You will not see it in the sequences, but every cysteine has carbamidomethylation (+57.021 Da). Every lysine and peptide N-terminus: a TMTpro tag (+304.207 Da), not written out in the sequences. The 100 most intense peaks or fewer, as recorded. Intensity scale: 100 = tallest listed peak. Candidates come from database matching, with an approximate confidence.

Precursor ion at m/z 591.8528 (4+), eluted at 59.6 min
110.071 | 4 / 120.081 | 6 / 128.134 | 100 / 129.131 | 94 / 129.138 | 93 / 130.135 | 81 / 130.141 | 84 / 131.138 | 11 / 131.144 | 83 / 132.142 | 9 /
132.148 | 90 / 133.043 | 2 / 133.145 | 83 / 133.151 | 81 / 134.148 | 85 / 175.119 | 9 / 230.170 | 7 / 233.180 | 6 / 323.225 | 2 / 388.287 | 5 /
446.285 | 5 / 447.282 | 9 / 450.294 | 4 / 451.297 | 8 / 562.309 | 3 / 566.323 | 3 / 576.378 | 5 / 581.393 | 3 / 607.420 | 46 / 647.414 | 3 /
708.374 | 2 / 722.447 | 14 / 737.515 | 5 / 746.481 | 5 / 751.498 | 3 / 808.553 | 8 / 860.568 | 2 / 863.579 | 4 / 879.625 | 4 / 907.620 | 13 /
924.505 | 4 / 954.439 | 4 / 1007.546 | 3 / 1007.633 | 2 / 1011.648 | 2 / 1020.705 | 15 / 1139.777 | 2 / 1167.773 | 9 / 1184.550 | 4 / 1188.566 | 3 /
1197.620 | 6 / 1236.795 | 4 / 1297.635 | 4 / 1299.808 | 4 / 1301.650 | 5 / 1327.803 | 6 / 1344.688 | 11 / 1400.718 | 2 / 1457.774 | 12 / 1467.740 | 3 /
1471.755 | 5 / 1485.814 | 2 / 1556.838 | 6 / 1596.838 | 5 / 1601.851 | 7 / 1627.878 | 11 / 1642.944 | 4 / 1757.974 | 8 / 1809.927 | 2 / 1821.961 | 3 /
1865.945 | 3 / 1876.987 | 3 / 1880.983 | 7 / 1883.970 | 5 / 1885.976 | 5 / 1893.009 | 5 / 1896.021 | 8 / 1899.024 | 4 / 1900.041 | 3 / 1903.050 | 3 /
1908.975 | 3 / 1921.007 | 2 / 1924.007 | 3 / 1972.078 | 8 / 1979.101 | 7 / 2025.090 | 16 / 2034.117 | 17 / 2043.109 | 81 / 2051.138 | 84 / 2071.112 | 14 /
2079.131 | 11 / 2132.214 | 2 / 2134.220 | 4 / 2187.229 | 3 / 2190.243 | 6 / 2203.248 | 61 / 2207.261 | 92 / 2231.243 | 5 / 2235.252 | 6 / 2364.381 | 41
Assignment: KAVLFCLSDDKR (near certain, 99%)
PTMs: only the fixed ones
Precursor mass error: +0.2 ppm
Share of listed intensity explained: 65%
Backbone bonds with an ion: 10 of 11
Protein: Cofilin 2, muscle (Predicted), isoform CRA_b (Cfl2, A6HBL2)
Location: 34-45
Organism: Rattus norvegicus
Order not shown by the fragments: S8-D9
Assignments: 120.081 is imm F, 128.134 is reporter ion, 129.131 is reporter ion, 129.138 is reporter ion, 130.135 is reporter ion, 130.141 is reporter ion, 131.138 is reporter ion, 131.144 is reporter ion, 132.142 is reporter ion, 132.148 is reporter ion, 133.043 is imm C(cam), 133.145 is reporter ion, 133.151 is reporter ion, 134.148 is reporter ion, 175.119 is y1, 607.420 is y2, 722.447 is y3, 737.515 is b1, 808.553 is b2, 879.625 is a3, 907.620 is b3, 924.505 is y5, 1020.705 is b4, 1139.777 is a5, 1167.773 is b5, 1197.620 is y7, 1299.808 is a6, 1327.803 is b6, 1344.688 is y8, 1457.774 is y9, 1556.838 is y10, 1627.878 is y11, 1642.944 is b9, 1757.974 is b10, 2364.381 is p

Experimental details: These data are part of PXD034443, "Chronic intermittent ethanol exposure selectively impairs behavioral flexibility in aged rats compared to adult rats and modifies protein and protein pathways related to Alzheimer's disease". The sample analysed here came from Rattus norvegicus. Conditions of this sample: material: hippocampus; time: aged (70 weeks old at start); tmt mix: ethanol gavage and water gavage rats; fraction: 21. Proteins were subjected to digestion with trypsin. The peptides were measured on Q Exactive HF.